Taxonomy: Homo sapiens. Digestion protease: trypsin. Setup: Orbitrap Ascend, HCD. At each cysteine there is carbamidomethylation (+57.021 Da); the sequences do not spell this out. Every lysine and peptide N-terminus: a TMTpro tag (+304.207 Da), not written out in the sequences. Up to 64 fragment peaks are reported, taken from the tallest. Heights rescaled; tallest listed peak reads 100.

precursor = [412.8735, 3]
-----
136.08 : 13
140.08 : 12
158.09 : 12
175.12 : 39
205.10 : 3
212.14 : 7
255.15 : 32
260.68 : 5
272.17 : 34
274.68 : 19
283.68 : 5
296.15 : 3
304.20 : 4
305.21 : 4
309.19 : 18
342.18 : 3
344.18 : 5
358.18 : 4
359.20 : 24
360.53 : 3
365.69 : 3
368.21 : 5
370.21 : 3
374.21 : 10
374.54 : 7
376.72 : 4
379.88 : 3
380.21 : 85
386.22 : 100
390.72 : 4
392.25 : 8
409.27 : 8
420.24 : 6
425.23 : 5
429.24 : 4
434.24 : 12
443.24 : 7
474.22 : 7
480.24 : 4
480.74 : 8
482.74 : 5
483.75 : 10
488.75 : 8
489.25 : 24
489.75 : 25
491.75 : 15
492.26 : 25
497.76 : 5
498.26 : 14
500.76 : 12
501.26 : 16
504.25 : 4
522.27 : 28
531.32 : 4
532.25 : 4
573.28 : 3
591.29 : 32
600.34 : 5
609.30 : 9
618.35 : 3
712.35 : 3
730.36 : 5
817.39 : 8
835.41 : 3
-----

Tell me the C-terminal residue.
Arginine, R.

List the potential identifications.
SRS(ph)YSPR
Probability correct: 99%
Close rivals: none

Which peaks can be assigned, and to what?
{"136.08": "Imm-Y", "158.09": "y1-17", "175.12": "y1", "255.15": "y2-17", "272.17": "y2", "274.68": "b2(2+)", "296.15": "y5-98(2+)", "305.21": "intact tag", "309.19": "b3-98(2+)", "342.18": "y3-17", "358.18": "b3(2+)", "359.20": "y3", "380.21": "precursor-98(3+)", "390.72": "b4-98(2+)", "392.25": "b1", "434.24": "b5-98(2+)", "474.22": "b5-18(2+)", "504.25": "y4-18", "522.27": "y4", "531.32": "b2-17", "591.29": "y5-98"}

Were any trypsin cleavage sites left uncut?
Yes; the enzyme missed 1, after R2.

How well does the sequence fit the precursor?
Calculated m/z: 412.8734; error: +0.2 ppm.